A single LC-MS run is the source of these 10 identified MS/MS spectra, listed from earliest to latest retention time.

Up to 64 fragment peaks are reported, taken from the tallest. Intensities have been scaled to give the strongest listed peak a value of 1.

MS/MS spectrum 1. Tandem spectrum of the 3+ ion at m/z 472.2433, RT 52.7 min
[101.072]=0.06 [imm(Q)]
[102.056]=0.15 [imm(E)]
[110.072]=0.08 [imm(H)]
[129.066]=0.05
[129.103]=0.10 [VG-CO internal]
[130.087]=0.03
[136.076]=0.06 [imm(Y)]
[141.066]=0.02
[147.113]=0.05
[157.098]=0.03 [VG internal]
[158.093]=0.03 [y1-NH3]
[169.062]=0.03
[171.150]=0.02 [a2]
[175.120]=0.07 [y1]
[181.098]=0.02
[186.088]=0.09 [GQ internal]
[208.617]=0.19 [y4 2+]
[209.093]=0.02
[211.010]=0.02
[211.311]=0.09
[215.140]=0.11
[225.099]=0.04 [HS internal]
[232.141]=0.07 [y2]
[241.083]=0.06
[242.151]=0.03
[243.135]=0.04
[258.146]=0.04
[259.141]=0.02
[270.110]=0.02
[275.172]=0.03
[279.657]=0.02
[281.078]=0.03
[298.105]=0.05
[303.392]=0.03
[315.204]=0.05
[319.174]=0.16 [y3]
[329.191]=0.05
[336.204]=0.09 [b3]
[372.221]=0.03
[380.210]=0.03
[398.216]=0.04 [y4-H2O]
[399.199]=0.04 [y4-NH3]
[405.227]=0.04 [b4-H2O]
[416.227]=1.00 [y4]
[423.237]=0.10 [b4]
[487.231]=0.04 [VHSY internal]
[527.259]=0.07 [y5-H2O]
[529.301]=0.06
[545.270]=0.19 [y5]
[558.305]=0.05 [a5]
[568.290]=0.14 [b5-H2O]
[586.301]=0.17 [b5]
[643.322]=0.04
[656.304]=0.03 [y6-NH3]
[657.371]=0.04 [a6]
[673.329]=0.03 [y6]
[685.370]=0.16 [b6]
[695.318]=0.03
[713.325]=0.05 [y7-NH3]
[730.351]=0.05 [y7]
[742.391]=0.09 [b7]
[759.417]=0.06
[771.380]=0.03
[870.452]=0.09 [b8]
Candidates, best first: {"VVHSYVGQEPSGR": 0.99}
Theoretical neutral mass: 1413.7001 Da
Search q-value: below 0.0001

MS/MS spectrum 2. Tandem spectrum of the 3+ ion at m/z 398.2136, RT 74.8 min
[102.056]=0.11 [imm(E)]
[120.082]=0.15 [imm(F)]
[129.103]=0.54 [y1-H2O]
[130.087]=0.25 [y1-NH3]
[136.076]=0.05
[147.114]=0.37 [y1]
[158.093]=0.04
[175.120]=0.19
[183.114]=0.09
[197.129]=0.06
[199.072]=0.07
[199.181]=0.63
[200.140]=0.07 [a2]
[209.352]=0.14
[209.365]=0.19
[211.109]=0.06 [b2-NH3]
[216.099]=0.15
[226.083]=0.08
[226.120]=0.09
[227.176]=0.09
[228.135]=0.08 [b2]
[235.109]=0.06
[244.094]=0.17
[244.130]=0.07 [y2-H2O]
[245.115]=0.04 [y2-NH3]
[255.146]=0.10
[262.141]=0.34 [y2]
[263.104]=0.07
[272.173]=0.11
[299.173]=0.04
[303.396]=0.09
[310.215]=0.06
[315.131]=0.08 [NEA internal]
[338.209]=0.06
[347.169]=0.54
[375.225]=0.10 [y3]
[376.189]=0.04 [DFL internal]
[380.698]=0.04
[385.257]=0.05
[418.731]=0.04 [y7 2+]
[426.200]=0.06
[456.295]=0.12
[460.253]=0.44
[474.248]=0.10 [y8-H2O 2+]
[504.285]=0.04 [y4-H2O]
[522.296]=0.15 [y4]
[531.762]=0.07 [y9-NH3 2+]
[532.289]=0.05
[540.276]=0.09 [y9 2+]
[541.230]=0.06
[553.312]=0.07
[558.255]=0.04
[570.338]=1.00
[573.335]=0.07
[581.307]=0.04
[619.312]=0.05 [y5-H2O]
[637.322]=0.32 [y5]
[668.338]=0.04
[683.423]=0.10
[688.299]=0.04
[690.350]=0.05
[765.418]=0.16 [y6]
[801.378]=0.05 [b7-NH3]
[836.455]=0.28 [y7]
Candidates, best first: {"INEAKDFLDK": 0.99}
Theoretical neutral mass: 1191.6136 Da
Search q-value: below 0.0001
Apparently also in the isolation window: LINAIPR, charge 2, m/z 398.76; its peaks: y1 175.120, b2 227.176, y2 272.173, y3 385.257, y4 456.295, y5 570.338, y6 683.423

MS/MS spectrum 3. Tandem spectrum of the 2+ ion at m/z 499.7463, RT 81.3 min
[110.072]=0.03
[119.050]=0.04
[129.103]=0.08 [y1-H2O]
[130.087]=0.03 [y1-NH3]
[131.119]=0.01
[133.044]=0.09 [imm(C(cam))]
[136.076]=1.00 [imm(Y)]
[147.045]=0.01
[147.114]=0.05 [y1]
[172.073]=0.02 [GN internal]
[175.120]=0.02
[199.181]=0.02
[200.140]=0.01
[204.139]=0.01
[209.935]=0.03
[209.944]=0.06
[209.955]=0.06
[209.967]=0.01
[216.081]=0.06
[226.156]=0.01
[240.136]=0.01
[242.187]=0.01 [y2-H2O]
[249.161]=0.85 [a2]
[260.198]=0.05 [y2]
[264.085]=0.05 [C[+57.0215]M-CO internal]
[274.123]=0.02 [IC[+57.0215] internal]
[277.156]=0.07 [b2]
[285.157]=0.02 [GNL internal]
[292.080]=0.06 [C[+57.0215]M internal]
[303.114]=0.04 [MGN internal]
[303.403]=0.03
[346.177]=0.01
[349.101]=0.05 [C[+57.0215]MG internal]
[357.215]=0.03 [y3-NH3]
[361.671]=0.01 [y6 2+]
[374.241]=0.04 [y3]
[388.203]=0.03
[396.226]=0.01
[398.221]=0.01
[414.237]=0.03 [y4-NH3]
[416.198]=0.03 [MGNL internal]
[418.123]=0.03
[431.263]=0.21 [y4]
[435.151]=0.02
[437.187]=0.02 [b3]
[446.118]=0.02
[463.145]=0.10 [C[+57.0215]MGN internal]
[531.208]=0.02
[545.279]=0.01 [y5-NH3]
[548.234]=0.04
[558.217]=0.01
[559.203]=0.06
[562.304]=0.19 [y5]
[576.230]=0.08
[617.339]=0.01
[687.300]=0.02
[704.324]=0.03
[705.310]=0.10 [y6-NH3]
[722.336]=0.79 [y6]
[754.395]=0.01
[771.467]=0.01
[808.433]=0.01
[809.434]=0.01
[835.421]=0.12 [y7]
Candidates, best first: {"YIC[+57.0215]MGNLK": 0.99}
Theoretical neutral mass: 997.4725 Da
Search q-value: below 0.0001

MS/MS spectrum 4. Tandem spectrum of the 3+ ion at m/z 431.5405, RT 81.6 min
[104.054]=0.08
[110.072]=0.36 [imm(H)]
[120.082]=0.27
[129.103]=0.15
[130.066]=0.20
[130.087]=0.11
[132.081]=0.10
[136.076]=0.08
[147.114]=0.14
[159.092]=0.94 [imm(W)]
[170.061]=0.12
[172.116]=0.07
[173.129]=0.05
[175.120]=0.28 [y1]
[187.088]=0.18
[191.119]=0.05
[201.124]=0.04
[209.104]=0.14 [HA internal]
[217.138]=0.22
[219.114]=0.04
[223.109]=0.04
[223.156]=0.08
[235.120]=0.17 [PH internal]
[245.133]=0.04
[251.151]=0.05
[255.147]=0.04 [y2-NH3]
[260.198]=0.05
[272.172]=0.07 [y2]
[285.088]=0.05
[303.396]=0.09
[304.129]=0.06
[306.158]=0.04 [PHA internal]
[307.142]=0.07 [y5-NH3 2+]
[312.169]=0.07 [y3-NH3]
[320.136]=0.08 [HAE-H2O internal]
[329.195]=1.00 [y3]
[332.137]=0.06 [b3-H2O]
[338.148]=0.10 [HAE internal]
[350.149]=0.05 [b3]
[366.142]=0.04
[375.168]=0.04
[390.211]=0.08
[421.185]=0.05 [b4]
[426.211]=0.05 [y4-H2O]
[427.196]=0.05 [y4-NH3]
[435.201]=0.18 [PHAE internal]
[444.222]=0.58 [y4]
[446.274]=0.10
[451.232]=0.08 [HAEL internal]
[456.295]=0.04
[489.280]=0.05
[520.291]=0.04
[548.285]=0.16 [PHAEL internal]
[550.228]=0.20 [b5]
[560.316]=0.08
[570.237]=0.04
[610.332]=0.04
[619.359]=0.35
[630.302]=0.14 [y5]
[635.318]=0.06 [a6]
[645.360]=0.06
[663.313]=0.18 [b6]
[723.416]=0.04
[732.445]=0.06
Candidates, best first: {"DPHAELWDGPR": 0.99}
Theoretical neutral mass: 1291.5945 Da
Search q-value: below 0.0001

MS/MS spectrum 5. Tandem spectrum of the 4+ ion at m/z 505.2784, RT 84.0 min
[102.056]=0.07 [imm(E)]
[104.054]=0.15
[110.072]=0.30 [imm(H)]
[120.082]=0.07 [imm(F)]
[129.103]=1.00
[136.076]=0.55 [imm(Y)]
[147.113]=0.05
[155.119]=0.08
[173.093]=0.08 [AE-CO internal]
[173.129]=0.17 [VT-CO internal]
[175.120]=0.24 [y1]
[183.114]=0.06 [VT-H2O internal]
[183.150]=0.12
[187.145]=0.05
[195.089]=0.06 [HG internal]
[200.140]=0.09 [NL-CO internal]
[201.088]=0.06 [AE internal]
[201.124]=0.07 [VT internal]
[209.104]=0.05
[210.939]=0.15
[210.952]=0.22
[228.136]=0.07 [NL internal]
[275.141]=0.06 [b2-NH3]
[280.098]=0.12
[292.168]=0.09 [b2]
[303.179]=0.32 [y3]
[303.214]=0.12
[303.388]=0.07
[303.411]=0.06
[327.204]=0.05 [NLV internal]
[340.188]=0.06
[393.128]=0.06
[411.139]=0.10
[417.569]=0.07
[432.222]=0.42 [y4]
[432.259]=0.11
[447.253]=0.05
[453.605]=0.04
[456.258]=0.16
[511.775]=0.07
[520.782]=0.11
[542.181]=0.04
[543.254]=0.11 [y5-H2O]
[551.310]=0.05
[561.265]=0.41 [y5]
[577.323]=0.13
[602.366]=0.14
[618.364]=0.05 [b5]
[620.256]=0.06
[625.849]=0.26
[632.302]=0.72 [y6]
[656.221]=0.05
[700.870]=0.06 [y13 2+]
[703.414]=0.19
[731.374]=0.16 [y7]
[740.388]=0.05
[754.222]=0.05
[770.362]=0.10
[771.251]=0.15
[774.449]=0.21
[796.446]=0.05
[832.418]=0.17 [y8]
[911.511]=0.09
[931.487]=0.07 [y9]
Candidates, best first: {"YKNLVHGFKVTVAEEGAR": 0.99}
Theoretical neutral mass: 2017.0745 Da
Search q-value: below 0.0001

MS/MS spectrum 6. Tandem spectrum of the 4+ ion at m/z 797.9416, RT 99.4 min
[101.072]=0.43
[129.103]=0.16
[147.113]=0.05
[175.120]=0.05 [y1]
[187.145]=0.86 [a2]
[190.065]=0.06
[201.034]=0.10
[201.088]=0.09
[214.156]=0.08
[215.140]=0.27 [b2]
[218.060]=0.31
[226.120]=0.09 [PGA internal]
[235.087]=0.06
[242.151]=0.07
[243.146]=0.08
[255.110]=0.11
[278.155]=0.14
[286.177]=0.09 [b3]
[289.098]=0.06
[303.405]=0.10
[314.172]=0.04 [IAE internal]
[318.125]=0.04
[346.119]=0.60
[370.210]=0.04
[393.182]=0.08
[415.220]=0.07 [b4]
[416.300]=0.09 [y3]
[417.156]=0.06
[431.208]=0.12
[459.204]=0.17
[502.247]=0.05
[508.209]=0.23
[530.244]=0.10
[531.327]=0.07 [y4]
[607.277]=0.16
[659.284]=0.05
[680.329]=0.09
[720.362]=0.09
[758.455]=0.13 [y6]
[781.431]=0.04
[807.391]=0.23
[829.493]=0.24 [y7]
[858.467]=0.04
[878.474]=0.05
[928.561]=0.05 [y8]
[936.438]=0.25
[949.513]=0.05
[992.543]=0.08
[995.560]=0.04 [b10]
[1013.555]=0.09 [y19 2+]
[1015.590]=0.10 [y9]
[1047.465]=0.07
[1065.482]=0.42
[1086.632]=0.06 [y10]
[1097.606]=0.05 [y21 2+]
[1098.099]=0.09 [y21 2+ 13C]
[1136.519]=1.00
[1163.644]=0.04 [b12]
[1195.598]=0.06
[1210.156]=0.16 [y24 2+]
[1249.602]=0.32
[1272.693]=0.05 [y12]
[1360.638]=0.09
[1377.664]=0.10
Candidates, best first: {"TIAELNKPGAPAPTLKENAGEASVANLDKLR": 0.99}
Theoretical neutral mass: 3187.7201 Da
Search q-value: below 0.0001

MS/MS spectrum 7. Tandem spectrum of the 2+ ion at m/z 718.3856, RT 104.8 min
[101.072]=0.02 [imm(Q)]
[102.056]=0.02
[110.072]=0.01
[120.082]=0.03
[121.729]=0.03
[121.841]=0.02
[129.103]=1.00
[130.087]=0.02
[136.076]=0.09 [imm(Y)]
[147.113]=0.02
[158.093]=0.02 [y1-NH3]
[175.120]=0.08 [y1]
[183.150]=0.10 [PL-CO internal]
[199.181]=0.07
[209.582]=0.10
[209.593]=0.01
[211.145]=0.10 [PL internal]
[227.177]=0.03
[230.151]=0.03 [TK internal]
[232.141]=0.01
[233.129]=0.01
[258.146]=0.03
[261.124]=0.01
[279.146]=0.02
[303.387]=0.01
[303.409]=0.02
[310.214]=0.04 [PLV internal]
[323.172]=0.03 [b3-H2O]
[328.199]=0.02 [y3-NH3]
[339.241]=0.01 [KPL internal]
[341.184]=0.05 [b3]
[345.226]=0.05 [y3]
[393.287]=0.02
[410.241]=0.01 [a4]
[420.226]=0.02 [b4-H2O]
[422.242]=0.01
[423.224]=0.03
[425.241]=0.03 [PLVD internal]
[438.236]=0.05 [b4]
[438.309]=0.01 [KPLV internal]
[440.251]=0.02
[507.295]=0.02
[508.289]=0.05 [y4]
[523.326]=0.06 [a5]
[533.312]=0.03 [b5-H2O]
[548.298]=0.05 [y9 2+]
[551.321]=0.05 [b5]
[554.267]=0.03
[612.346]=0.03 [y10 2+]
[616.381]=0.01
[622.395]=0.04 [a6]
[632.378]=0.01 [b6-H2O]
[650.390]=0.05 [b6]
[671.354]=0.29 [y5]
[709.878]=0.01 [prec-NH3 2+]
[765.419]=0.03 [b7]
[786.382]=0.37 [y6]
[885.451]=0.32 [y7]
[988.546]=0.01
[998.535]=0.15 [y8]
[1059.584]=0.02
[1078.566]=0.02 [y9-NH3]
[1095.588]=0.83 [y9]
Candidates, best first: {"[-17.0265]-QTKPLVDYYGLR": 0.99}
Theoretical neutral mass: 1434.7507 Da
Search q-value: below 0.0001

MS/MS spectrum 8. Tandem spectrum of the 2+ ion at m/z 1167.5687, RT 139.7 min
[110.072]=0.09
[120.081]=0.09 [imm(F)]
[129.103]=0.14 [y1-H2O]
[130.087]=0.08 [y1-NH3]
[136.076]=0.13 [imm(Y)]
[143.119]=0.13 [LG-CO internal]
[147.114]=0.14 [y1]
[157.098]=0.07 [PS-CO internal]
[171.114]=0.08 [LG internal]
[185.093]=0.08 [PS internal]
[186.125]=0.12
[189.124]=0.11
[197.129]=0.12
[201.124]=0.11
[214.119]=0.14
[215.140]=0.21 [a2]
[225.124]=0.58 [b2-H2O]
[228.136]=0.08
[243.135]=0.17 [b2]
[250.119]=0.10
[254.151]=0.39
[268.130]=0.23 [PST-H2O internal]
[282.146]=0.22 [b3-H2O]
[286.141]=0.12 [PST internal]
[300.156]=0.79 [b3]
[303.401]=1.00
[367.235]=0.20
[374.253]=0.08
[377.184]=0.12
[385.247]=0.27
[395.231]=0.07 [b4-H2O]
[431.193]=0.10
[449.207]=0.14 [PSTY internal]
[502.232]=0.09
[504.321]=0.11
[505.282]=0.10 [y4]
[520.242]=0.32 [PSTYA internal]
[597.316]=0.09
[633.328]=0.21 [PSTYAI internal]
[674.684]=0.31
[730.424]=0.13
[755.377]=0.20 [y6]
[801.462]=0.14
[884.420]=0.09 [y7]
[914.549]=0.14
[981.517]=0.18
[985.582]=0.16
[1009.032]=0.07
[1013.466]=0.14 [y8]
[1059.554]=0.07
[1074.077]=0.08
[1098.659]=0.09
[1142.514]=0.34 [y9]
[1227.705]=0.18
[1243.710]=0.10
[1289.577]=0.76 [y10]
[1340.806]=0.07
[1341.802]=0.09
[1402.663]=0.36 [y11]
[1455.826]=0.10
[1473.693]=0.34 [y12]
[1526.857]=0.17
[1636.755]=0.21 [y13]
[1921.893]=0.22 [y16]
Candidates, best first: {"ELGLPSTYAIFEEESYNMIK": 0.99}
Theoretical neutral mass: 2333.1137 Da
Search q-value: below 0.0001

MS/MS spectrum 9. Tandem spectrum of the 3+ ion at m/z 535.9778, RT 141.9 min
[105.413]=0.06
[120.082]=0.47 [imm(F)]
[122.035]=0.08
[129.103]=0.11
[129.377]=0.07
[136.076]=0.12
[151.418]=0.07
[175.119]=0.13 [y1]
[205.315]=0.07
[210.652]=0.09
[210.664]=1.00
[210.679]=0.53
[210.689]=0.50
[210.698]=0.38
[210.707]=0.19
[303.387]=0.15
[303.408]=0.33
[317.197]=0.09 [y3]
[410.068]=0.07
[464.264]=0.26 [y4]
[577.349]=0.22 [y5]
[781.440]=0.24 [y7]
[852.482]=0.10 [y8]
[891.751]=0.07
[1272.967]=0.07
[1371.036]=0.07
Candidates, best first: {"SGAIVVGGLAGFIFAAR": 0.90}
Theoretical neutral mass: 1604.9039 Da
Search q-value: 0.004

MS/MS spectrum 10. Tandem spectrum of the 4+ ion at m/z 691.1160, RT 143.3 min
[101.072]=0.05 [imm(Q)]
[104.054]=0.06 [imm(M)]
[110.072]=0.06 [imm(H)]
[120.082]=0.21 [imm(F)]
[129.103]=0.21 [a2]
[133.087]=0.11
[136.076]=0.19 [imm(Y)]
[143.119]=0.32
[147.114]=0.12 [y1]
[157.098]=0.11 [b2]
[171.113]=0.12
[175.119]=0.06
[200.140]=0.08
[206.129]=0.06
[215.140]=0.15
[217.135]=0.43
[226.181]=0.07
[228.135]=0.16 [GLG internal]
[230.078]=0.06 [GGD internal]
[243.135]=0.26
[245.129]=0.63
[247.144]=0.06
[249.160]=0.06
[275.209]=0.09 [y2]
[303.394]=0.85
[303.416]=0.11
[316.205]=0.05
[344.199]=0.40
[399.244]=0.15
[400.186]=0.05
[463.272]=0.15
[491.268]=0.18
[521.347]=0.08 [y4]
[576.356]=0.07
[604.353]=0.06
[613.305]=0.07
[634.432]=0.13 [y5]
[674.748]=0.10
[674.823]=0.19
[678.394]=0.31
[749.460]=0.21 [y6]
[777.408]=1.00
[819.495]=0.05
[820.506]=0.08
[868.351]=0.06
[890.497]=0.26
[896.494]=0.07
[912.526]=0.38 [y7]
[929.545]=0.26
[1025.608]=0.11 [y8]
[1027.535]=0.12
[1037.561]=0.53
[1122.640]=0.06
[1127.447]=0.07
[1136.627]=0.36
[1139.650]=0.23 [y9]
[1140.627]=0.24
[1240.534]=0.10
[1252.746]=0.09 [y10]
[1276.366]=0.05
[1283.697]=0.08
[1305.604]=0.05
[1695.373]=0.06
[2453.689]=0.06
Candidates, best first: {"VGLGGDGEDTHVQMLLNLYDLFVKK": 0.90}
Theoretical neutral mass: 2760.4157 Da
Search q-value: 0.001

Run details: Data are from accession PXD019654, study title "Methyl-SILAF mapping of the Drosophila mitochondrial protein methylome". The sample derives from Drosophila melanogaster. The study maps mitochondrial protein methylation in Drosophila larvae using stable isotope labelling of amino acids in flies (methyl-SILAF) on holidic food. These runs appear to test whether folate species contribute methyl groups to proteins: larvae were fed heavy-labelled serine and total lysates were compared with a background run. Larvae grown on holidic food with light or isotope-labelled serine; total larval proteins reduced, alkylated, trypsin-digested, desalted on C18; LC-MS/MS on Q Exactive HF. Enzyme: trypsin. MS2 fragmentation method: HCD.